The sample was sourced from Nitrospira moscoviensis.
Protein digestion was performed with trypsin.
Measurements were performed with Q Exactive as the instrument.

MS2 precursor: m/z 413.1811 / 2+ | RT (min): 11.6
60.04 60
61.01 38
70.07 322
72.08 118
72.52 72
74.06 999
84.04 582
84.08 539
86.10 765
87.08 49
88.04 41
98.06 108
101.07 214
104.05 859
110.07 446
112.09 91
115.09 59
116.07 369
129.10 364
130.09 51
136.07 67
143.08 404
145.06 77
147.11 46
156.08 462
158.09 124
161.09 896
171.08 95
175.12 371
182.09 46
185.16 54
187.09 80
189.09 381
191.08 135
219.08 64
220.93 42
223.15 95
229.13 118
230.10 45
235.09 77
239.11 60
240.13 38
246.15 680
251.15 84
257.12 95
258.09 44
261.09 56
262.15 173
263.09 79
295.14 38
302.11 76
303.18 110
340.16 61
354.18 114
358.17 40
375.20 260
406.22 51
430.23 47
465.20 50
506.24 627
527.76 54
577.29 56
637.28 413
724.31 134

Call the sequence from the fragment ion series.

Neutral precursor mass: 824.348 Da, from m/z 413.1811 at charge 2+.

Here is the y series, read from the C-terminus and starting from water plus a proton (19.018):
y1 175.12: +156.10 = R
y2 246.15: +71.03 = A
y3 375.20: +129.05 = E
y4 506.24: +131.04 = M
y5 637.28: +131.04 = M
y6 724.31: +87.03 = S
From the final y ion to the whole peptide (MH+): 101.04 = T

The peptide TSMMEAR is the match, with a theoretical mass of 824.352 Da.

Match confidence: very strong
Marked peaks: y1 = 175.12, y2 = 246.15, y3 = 375.20, y4 = 506.24, y5 = 637.28, y6 = 724.31, b2 = 189.09, y1-NH3 = 158.09, y2-NH3 = 229.13, y3-NH3 = 358.17, b2-H2O = 171.08, b3-H2O = 302.11, a1 = 74.06, a2 = 161.09, int SM-CO = 191.08, int SM = 219.08, int MM-CO = 235.09, int ME = 261.09, int MM = 263.09, imm(S) = 60.04, imm(E-H2O) = 84.04, imm(M) = 104.05, imm(R-NH3) = 112.09